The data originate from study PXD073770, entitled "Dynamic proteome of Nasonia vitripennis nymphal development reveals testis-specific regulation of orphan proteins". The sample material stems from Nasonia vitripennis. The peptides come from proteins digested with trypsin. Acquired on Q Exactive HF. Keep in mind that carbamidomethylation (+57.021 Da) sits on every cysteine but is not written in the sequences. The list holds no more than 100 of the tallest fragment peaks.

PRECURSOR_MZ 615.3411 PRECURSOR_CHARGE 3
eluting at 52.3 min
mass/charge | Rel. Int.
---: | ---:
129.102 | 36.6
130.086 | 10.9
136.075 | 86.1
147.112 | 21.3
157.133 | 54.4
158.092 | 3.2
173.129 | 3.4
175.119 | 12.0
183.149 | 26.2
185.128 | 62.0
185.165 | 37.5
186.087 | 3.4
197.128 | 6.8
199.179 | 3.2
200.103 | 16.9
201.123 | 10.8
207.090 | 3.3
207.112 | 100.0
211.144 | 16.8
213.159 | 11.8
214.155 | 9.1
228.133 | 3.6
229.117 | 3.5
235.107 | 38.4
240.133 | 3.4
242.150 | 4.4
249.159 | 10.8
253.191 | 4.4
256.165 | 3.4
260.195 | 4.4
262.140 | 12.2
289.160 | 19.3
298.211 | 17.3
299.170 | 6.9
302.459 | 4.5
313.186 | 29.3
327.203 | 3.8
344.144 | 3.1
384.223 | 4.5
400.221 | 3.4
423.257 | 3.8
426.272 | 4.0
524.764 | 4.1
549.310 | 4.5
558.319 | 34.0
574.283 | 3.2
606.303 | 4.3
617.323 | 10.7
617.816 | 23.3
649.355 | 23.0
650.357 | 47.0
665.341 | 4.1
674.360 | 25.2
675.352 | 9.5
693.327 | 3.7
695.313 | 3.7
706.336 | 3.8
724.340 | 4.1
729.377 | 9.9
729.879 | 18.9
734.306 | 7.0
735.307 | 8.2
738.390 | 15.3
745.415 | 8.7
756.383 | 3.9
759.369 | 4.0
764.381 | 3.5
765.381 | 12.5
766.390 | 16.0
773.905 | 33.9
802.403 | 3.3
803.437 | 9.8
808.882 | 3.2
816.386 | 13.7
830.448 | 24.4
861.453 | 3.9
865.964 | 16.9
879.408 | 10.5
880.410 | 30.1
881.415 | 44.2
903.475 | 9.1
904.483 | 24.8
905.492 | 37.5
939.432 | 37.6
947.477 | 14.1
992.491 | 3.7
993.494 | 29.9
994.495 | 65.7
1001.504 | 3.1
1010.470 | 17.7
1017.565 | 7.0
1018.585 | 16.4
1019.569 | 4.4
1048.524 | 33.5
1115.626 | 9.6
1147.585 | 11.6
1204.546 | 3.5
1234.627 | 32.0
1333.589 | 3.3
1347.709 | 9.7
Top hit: LALAQISVTSDKGANIDK
Est. probability: 0.99
Formula: C79H138N22O28; Mass error: -2.0 ppm; Share of listed intensity explained: 35%; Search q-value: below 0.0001; Species: Nasonia vitripennis; Neutral mass: 1843.001 Da
What each peak is:
129.102  y1-H2O+
130.086  y1-NH3+
147.112  y1+
157.133  a2+
185.128  b2+
256.165  int. ALA
262.140  y2+
298.211  b3+
299.170  int. ANI
313.186  int. LAQ
384.223  int. ALAQ
400.221  int. AQIS
426.272  int. LAQI
524.764  y10++
617.323  y6+
617.816  y12++
674.360  y13++
729.377  y14-H2O++
729.879  y14-NH3++
738.390  y14++
745.415  y7+
773.905  y15++
830.448  y16++
865.964  y17++
947.477  y9+
1048.524  y10+
1147.585  y11+
1234.627  y12+
1347.709  y13+
Another precursor seems to contribute: VLNAIEGHAPFQYDNR, charge 3, m/z 615.31; its peaks: y1+ 175.119, b2+ 213.159, y2+ 289.160, b3+ 327.203, y5+ 695.313, y7+ 939.432, y8+ 1010.470, y10+ 1204.546, y11+ 1333.589